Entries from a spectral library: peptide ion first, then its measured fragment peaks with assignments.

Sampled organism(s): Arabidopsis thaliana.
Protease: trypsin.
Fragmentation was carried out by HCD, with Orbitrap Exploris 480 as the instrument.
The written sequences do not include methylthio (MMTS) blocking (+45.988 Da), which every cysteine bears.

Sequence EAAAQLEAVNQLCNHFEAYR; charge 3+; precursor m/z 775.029
120.081, 243 = immonium F
133.061, 279
143.082, 212 = internal AA
155.082, 345
173.092, 593 = a2
175.120, 481 = y1
183.077, 439 = b2-18
200.103, 447 = internal AQ
201.088, 981 = b2
214.156, 237
226.118, 455
227.291, 637
229.119, 222
243.134, 224 = internal LE
254.114, 603 = b3-18
271.141, 364 = internal AAQ
272.124, 794 = b3
297.157, 295
314.173, 303 = internal LEA
325.150, 522 = b4-18
409.220, 296 = y3
425.205, 260
538.263, 377 = y4
654.972, 237
685.334, 452 = y5
720.815, 418 = y11^2
770.347, 342 = y12^2
805.866, 502 = y13^2
809.380, 214
822.393, 367 = y6
861.883, 378
870.385, 531 = y14^2
926.927, 554 = y15^2
936.434, 239 = y7
963.442, 337
982.951, 209
1085.432, 959 = y8
1198.518, 670 = y9
1326.579, 297 = y10
1440.616, 999 = y11
Posterior probability: 90%

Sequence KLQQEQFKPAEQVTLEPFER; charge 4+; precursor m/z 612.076
120.081, 77 = immonium F
129.103, 206
169.098, 65 = internal PA
175.119, 135 = y1
183.113, 40
187.145, 130 = internal TL-28
215.140, 108 = internal TL
227.296, 41
243.135, 50 = internal LE
274.646, 190 = y4^2
298.141, 107 = internal PAE
304.163, 44 = y2
370.246, 51 = b3
426.199, 97 = internal PAEQ
451.231, 83 = y3
525.268, 44 = internal PAEQV
531.257, 68 = y4-17
546.959, 40
548.284, 999 = y4
552.631, 83 = b14^3
554.295, 42
599.834, 55 = b10^2
627.351, 57 = b5
659.316, 73 = y5-18
664.356, 191 = b11^2
672.869, 186
677.327, 368 = y5
719.380, 55 = b12-18^2
719.875, 111 = b12-17^2
728.385, 265 = b12^2
755.408, 116 = b6
763.922, 48
777.920, 75 = b13^2
790.412, 365 = y6
819.438, 120 = b14-18^2
828.444, 42 = b14^2
891.460, 382 = y7
902.476, 182 = b7
919.503, 76
1030.571, 90 = b8
Posterior probability: 99%

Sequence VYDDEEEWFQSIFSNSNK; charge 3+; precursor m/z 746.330
120.081, 999 = immonium F
129.102, 195 = y1-18
130.066, 135
136.076, 340 = immonium Y
159.092, 317 = immonium W
173.129, 71
198.088, 56
227.292, 471
227.309, 78
235.145, 216 = a2
244.113, 61
259.094, 216 = internal EE
263.140, 74 = b2
276.135, 81 = internal FQ
348.189, 80 = y3
354.169, 58
360.103, 59 = internal DDE
372.178, 147
462.232, 132 = y4
523.169, 60 = internal YDDE
549.264, 221 = y5
581.219, 76
618.197, 67
678.324, 66 = y6-18
680.288, 85
696.332, 510 = y6
781.250, 74
793.369, 106
809.416, 115 = y7
880.325, 117 = b7
896.447, 355 = y8
908.399, 235
989.472, 59
1007.469, 420
1024.512, 75 = y9
1025.515, 76 = y9 13C
1066.406, 142 = b8
1120.557, 126
1171.581, 71 = y10
1874.726, 56
Posterior probability: 99%

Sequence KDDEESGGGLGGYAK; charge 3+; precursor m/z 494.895
129.103, 591 = y1-18
130.087, 218 = y1-17
133.061, 130
136.076, 700 = immonium Y
143.118, 502 = internal GL-28
145.061, 163 = internal SG
147.113, 494 = y1
171.113, 160 = internal GL
200.140, 128 = y2-18
218.151, 671 = y2
244.130, 179 = b2
257.162, 105
278.114, 670 = internal GGY
304.675, 211 = y6^2
321.157, 152
334.631, 155
343.636, 295 = b6-18^2
349.151, 218 = internal GGYA
359.157, 227 = b3
372.147, 229 = b7-18^2
381.215, 279 = y3
438.236, 433 = y4
470.189, 179 = b4-18
488.200, 383 = b4
599.233, 198 = b5-18
608.342, 410 = y6
617.244, 523 = b5
665.363, 515 = y7
668.253, 121
686.265, 280 = b6-18
704.276, 137 = b6
722.385, 517 = y8
743.289, 136 = b7-18
761.298, 125 = b7
779.407, 439 = y9
818.318, 115 = b8
839.319, 106
857.330, 407 = b9-18
866.439, 145 = y10
875.340, 999 = b9
Posterior probability: 99%

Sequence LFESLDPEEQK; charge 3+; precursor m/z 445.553
120.081, 510 = immonium F
129.103, 277 = y1-18
130.087, 76 = y1-17
147.113, 151 = y1
199.072, 87 = internal ES-18
199.109, 139 = internal PE-28
201.124, 83 = internal SL
217.083, 108 = internal ES
227.104, 207 = internal PE
227.296, 128
229.119, 74 = internal LD
229.625, 110
233.166, 562 = a2
238.630, 191
249.124, 78 = internal FE-28
257.162, 121 = y2-18
258.146, 237 = y2-17
261.161, 475 = b2
275.173, 209 = y2
277.120, 199 = internal FE
296.198, 70
306.654, 72 = y5-18^2
312.157, 111
315.660, 798 = y5^2
346.141, 105 = internal FES-18
356.146, 228 = internal PEE
364.151, 111 = internal FES
369.179, 69
373.173, 94 = y6^2
386.205, 267 = y3-18
390.204, 124 = b3
404.216, 117 = y3
459.226, 178 = b4-18
477.236, 241 = b4
484.205, 144 = internal PEEQ
502.216, 70
515.247, 146 = y4-18
533.259, 322 = y4
594.290, 97
630.312, 999 = y5
Posterior probability: 99%